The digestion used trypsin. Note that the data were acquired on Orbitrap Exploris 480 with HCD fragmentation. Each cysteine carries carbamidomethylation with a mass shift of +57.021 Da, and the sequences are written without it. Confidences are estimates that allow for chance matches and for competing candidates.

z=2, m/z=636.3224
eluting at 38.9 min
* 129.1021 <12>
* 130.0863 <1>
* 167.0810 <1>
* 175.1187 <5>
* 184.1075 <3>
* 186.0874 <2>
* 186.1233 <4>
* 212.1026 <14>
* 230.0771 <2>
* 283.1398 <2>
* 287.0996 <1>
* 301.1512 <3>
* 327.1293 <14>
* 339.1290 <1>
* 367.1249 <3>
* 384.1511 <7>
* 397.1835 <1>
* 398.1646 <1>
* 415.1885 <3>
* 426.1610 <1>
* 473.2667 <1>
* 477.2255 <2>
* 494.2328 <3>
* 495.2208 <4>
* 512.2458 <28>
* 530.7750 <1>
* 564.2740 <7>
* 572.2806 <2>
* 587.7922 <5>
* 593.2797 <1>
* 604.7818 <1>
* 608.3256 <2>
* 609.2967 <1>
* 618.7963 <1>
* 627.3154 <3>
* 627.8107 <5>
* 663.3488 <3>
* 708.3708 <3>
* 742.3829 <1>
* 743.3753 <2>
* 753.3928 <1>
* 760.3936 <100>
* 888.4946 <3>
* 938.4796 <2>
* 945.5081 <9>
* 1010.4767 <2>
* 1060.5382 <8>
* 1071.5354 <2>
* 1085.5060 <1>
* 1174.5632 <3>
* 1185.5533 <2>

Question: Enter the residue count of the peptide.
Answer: Residue count: 12.

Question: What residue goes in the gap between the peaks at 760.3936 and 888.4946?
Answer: The spacing of 128.1010 matches lysine (K), whose residue mass is 128.0950.

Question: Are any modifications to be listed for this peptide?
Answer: The answer is no.

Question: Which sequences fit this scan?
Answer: PNDGKPVSSTNR
Confidence in the match: very high, 99%

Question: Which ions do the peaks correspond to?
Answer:
760.3936  y7+
512.2458  b5+
327.1293  b3+
212.1026  b2+
945.5081  y9+
1060.5382  y10+
564.2740  y5+
384.1511  b4+
587.7922  y11++
627.8107  p-NH3++
175.1187  y1+
186.1233  int. GK
495.2208  b5-NH3+
627.3154  p-H2O++
184.1075  a2+
1174.5632  y11+
663.3488  y6+
888.4946  y8+
301.1512  int. DGK
494.2328  b5-H2O+
708.3708  b7+
367.1249  b4-NH3+
743.3753  y7-NH3+
230.0771  int. ND
530.7750  y10++
742.3829  y7-H2O+
287.0996  int. NDG
609.2967  b6+

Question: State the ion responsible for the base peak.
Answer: The ion at m/z 760.3936 is y7+, corresponding to the last 7 residues (PVSSTNR), charge 1+.

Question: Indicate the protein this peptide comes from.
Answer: Glycerol trinitrate reductase (RL3432, Q1MDQ7, Rhizobium johnstonii), residues 111 to 122; the same sequence is also encoded elsewhere (other genes: 14).

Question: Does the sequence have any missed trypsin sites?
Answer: No missed cleavages.

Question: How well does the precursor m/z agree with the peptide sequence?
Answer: Taking 636.3206 as the calculated m/z, the error equals +2.9 ppm.